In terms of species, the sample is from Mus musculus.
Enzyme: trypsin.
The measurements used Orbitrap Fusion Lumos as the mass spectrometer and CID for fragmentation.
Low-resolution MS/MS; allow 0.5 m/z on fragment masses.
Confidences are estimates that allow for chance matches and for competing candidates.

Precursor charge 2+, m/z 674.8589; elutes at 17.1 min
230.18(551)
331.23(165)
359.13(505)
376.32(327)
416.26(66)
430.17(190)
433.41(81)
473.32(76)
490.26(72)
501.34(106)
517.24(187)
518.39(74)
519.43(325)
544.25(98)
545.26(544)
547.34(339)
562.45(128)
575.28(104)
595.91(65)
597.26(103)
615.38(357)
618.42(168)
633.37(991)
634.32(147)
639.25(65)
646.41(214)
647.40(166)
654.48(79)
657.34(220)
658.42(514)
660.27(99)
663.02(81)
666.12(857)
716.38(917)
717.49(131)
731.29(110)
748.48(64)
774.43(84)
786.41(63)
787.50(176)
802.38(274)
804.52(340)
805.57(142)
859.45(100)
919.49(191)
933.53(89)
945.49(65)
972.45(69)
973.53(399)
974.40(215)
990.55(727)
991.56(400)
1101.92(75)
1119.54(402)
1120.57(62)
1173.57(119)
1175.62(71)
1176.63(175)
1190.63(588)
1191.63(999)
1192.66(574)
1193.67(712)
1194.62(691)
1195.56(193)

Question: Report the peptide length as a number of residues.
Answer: 9 amino acid residues.

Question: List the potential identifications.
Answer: [TMT6plex]-EANGDAGEK[TMT6plex] 98%

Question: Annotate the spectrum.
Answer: 331.23: a1, 359.13: b1, 376.32: y1, 430.17: b2, 544.25: b3, 562.45: y3, 633.37: y4, 634.32: y4 isotope, 666.12: precursor-H2O++, 716.38: b5, 717.49: b5 isotope, 748.48: y5, 787.50: b6, 919.49: y7, 945.49: a8, 972.45: y8-H2O, 973.53: b8, 974.40: b8 isotope, 990.55: y8, 991.56: y8 isotope

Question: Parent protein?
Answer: Nucleolar RNA helicase 2 (Ddx21, Q9JIK5), residues 135 to 143.

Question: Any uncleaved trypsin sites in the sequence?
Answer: Zero missed sites.

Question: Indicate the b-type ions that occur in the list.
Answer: b1, b2, b3, b5, b6 and b8.